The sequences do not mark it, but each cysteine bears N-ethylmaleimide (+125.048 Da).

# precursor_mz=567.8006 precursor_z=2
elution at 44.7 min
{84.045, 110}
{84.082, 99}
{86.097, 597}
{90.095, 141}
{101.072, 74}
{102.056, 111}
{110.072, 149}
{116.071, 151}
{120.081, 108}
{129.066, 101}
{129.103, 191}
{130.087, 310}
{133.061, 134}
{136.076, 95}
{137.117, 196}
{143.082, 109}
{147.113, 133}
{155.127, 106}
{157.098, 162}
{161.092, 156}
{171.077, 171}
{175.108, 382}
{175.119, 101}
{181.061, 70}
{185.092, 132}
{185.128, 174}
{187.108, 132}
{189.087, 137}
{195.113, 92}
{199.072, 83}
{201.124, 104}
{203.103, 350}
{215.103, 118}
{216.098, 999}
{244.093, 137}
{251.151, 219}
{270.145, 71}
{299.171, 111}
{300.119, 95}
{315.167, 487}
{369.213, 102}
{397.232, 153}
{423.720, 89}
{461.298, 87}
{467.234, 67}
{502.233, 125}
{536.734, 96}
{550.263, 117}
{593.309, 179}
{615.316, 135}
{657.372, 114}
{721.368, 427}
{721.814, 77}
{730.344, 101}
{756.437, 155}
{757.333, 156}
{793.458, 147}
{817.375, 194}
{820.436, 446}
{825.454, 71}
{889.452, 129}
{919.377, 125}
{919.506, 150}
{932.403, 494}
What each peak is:
175.12  y1 +R
593.31  y5
721.37  y6 +Q
820.44  y7 +V
919.51  y8 +V
216.10  b2 +TN
315.17  b3 +V
889.45  b8
657.37  y6-CH4SO
756.44  y7-CH4SO
199.07  b2-NH3
84.05  imm Q-NH3
86.10  imm L/I
101.07  imm Q
First choice: TNVVQSM(ox)LAR, 0.99
Theoretical neutral mass: 1133.5863 Da; Mass error: +0.3 ppm; Matched intensity: 36%; Bonds covered: 6 of 9; Source protein: Phosphatidylinositol-3-phosphatase SAC1 (Sac1, Q9W0I6)

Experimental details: The sample under study is from Drosophila melanogaster. Experimental condition: strain: S2R+; material: cells; silac mix: Hakai knockdown (heavy) vs lacZ control knockdown (light), forward. Peptides were produced with trypsin as the protease. Fragmentation by HCD; spectra measured on Q Exactive Plus.